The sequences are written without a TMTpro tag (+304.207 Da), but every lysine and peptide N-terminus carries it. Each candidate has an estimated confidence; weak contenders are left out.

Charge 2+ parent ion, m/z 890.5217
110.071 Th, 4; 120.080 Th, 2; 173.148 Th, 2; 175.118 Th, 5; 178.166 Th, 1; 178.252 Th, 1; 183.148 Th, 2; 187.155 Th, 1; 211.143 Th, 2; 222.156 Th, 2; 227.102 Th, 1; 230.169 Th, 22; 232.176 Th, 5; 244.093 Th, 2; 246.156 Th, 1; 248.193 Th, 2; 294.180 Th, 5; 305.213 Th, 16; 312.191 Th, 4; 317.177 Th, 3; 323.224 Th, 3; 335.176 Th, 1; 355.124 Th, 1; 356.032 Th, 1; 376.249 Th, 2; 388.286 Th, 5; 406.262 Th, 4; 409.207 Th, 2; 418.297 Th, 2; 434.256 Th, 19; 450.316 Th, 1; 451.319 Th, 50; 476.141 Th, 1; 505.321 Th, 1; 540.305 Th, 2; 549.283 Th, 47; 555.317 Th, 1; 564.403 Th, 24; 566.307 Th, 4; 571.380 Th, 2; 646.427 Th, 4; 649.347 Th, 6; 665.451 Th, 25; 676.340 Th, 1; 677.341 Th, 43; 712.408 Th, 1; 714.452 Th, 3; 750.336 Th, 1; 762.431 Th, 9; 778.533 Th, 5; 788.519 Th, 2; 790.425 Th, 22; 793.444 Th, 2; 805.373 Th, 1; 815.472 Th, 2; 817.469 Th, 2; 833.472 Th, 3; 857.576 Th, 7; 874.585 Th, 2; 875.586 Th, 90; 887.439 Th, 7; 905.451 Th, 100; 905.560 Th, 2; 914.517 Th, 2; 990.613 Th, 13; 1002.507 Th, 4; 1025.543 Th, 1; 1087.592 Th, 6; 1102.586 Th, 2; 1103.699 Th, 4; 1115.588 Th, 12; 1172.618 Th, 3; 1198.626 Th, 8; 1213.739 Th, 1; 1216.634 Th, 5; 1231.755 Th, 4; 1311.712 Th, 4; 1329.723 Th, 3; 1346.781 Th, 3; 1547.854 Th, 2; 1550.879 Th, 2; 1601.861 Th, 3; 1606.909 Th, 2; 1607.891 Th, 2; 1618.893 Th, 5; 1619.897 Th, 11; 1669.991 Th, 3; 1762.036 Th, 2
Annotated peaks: 451.319 (y1), 564.403 (y2), 665.451 (y3), 778.533 (y4), 875.586 (y5), 990.613 (y6), 1103.699 (y7), 1231.755 (y8), 1346.781 (y9), 434.256 (b1), 549.283 (b2), 677.341 (b3), 790.425 (b4), 905.451 (b5), 1002.507 (b6), 1115.588 (b7), 1216.634 (b8), 1329.723 (b9), 857.576 (y5-H2O), 1213.739 (y8-H2O), 887.439 (b5-H2O), 1198.626 (b8-H2O), 1311.712 (b9-H2O), 406.262 (a1), 649.347 (a3), 762.431 (a4), 1087.592 (a7), 183.148 (PL-CO internal), 211.143 (PL internal), 244.093 (DQ internal), 294.180 (PLT-H2O internal), 312.191 (PLT internal), 305.213 (whole tag)
Best candidate: EDQIDPLTLK
Probability correct: 0.99
Modifications: only the fixed ones
Chemical formula: C67[13C]14H136N14[15N]4O25
Precursor error: +0.8 ppm
Cleavages seen: 9 of 9
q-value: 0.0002
Protein: BBSome complex member BBS1 (Bbs1, Q3V3N7)
Taxon: Mus musculus
Neutral mass: 1779.029 Da
Order taken from the database: none

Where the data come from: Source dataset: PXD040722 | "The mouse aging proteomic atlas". Sample species: Mus musculus. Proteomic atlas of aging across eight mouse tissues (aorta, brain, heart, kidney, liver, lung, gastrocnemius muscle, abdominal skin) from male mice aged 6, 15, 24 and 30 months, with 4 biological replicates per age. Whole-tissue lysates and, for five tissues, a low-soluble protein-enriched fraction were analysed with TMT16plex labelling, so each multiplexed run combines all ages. Conditions of this sample: strain: C57BL/6J; genotype: wild type; mixed in run: ages 6, 15, 24 and 30 months. The peptides result from digestion with trypsin. Which instrument? Orbitrap Fusion Lumos.